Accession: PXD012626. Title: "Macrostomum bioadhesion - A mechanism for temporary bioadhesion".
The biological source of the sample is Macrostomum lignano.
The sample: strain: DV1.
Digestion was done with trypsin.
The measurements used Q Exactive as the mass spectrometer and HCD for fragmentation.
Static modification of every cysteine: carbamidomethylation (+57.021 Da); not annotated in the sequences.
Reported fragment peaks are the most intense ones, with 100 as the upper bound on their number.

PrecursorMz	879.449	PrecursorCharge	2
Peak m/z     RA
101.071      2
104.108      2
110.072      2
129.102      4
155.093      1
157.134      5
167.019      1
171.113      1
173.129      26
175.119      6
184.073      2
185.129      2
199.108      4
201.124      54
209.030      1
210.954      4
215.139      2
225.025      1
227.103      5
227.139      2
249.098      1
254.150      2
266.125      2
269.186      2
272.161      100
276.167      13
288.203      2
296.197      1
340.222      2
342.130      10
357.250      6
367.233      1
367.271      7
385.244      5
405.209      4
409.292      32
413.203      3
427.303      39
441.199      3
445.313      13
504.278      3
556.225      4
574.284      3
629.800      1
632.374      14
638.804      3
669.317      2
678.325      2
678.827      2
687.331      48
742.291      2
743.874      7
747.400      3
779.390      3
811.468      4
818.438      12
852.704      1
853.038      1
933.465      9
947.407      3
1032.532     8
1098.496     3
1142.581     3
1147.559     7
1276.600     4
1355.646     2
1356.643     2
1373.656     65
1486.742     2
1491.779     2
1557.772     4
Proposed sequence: TVALPEDVDADKVETR
How sure: 0.99
Next best: none close
Modified residues: none
Elemental formula: C74H124N20O29
Theoretical neutral mass: 1756.8843 Da
Backbone bonds with an ion: 14 of 15
Neutral mass: 1756.883 Da
Residues the ladder does not order: T1-V2
Ion assignments:
175.119  y1
276.167  y2
405.209  y3
504.278  y4
632.374  y5
747.400  y6
818.438  y7
933.465  y8
1032.532  y9
1147.559  y10
574.284  y10^2
1276.600  y11
638.804  y11^2
1373.656  y12
687.331  y12^2
1486.742  y13
743.874  y13^2
1557.772  y14
779.390  y14^2
201.124  b2
272.161  b3
385.244  b4
629.800  y11-H2O^2
1355.646  y12-H2O
678.325  y12-H2O^2
254.150  b3-H2O
367.233  b4-H2O
173.129  a2
357.250  a4
157.134  int AL-CO
171.113  int VA
185.129  int AL
199.108  int PE-CO
227.103  int PE
342.130  int PED
441.199  int PEDV
556.225  int PEDVD
678.827  y12-H2O^2 M+1
1356.643  y12-H2O M+1